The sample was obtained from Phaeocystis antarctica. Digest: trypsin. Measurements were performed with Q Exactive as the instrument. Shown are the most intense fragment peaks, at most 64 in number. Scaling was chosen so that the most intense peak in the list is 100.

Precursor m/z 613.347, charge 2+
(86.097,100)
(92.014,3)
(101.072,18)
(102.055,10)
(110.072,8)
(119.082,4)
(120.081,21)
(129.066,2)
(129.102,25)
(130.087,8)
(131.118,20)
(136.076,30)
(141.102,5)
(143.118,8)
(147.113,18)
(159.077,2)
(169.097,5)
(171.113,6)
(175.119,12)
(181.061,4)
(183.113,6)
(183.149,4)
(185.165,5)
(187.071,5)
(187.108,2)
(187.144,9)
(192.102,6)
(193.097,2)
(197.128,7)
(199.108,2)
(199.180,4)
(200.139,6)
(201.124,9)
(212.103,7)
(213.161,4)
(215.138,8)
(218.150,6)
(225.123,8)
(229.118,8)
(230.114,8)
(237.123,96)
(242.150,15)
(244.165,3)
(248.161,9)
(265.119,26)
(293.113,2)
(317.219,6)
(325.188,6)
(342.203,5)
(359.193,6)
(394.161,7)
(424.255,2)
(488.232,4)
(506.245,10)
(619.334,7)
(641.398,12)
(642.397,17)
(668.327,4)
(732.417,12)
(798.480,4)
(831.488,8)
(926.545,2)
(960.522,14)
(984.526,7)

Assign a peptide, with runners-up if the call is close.
LQLDDPNIVAK, probability 99%

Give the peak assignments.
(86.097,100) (immonium L/I)
(92.014,3) (unknown)
(101.072,18) (immonium Q)
(102.055,10) (unknown)
(110.072,8) (unknown)
(119.082,4) (unknown)
(120.081,21) (unknown)
(129.066,2) (unknown)
(129.102,25) (y1-H2O)
(130.087,8) (y1-NH3)
(131.118,20) (unknown)
(136.076,30) (unknown)
(141.102,5) (unknown)
(143.118,8) (unknown)
(147.113,18) (y1)
(159.077,2) (unknown)
(169.097,5) (unknown)
(171.113,6) (unknown)
(175.119,12) (unknown)
(181.061,4) (unknown)
(183.113,6) (unknown)
(183.149,4) (unknown)
(185.165,5) (unknown)
(187.071,5) (unknown)
(187.108,2) (unknown)
(187.144,9) (unknown)
(192.102,6) (unknown)
(193.097,2) (unknown)
(197.128,7) (unknown)
(199.108,2) (unknown)
(199.180,4) (unknown)
(200.139,6) (y2-H2O)
(201.124,9) (y2-NH3)
(212.103,7) (unknown)
(213.161,4) (unknown)
(215.138,8) (unknown)
(218.150,6) (y2)
(225.123,8) (b2-NH3)
(229.118,8) (unknown)
(230.114,8) (unknown)
(237.123,96) (unknown)
(242.150,15) (b2)
(244.165,3) (unknown)
(248.161,9) (unknown)
(265.119,26) (unknown)
(293.113,2) (unknown)
(317.219,6) (y3)
(325.188,6) (int(PNI))
(342.203,5) (unknown)
(359.193,6) (unknown)
(394.161,7) (unknown)
(424.255,2) (int(PNIV))
(488.232,4) (unknown)
(506.245,10) (unknown)
(619.334,7) (unknown)
(641.398,12) (y6)
(642.397,17) (unknown)
(668.327,4) (unknown)
(732.417,12) (unknown)
(798.480,4) (unknown)
(831.488,8) (unknown)
(926.545,2) (unknown)
(960.522,14) (unknown)
(984.526,7) (unknown)
Further peaks fit a co-eluting peptide: TYEVLIEETK (2+), giving y2 248.161, b2 265.119, b3 394.161, y4 506.245, y5 619.334, y6 732.417, y7 831.488, y8 960.522